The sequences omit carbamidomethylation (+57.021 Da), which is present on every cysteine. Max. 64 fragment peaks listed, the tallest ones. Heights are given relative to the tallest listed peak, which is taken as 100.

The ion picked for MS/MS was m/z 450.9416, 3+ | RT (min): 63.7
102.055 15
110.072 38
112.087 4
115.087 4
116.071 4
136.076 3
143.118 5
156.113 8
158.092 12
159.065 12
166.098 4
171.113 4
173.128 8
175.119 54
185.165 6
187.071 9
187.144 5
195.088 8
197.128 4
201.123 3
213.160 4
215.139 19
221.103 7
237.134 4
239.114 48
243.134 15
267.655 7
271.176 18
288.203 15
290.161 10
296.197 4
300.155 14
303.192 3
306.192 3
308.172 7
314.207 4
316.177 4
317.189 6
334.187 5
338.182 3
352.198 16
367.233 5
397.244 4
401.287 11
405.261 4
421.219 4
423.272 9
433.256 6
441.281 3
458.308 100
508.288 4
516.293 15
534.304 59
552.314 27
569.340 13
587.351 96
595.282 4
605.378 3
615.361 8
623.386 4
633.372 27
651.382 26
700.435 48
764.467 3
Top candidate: HTLVTVLEGLLR
How sure: 99%
Mods: none | Precursor mass error: -0.1 ppm | Matched intensity: 85% | Backbone bonds with an ion: 9 of 11 | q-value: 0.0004 | Source protein: Valine--tRNA ligase (valS, Q8XCB3) | Location: 737-748 | Neutral mass: 1349.803 Da
Fragment assignments: 458.308: y4, 587.351: y5, 534.304: b5-H2O, 175.119: y1, 239.114: b2, 700.435: y6, 110.072: Imm-H, 552.314: b5, 633.372: b6-H2O, 651.382: b6, 215.139: int. TL, 271.176: y2-NH3, 352.198: b3, 288.203: y2, 102.055: Imm-E, 243.134: int. LE, 300.155: int. LEG, 569.340: y5-H2O, 158.092: y1-NH3, 401.287: y3, 187.071: int. EG, 173.128: int. VT-CO, 221.103: b2-H2O, 267.655: b5-H2O++, 317.189: b6-H2O++, 185.165: int. LV-CO, 433.256: b4-H2O, 334.187: b3-H2O, 143.118: int. GL-CO, 187.144: int. TL-CO, 213.160: int. LV, 296.197: int. TLV-H2O, 197.128: int. TL-H2O, 112.087: Imm-R-NH3, 171.113: int. GL, 623.386: a6, 314.207: int. TLV, 764.467: b7, 441.281: y4-NH3, 201.123: int. VT

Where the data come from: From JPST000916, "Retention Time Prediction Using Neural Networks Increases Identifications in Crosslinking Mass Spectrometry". The material is from Escherichia coli. The sample: strain: K-12 BW25113; material: cell lysate (soluble high molecular weight proteome); treatment: crosslinked with disuccinimidyl suberate; extract: SEC fractions pooled, SCX and hSAX fractionation; fraction: SCX 18, hSAX 10. Protein cleavage by trypsin. For these measurements the instrument was Q Exactive.